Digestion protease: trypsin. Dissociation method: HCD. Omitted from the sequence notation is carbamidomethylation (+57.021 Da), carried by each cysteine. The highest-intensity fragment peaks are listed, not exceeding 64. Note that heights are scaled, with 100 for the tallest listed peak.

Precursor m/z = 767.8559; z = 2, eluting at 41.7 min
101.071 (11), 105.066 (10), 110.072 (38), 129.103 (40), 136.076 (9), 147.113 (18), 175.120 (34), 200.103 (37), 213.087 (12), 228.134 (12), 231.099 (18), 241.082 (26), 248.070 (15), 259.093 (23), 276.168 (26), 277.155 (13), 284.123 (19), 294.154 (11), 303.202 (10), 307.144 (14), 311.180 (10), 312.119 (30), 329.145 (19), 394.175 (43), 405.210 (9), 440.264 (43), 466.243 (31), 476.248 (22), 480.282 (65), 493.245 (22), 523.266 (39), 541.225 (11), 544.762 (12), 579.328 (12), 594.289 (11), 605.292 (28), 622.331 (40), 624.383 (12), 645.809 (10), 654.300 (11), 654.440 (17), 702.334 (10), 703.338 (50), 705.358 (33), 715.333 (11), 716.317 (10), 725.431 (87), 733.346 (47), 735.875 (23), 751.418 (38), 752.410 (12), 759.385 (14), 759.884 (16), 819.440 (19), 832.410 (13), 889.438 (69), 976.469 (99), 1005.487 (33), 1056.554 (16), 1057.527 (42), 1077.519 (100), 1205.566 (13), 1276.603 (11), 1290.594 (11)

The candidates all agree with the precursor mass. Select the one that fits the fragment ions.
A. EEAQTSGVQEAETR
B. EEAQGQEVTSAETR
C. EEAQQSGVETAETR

Candidate A, EEAQTSGVQEAETR. b and y ions matched in the spectrum: 14 for A, 9 for B and 9 for C.

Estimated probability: 99%
Peaks accounted for:
101.071: immonium Q
175.120: y1
231.099: a2
241.082: b2-H2O
259.093: b2
276.168: y2
312.119: b3-H2O
329.145: internal EAQ
405.210: y3
476.248: y4
541.225: b5-H2O
594.289: y11-H2O 2+
605.292: y5
703.338: y13 2+
715.333: y6-H2O
716.317: y6-NH3
733.346: y6
832.410: y7
889.438: y8
976.469: y9
1077.519: y10
1205.566: y11
1276.603: y12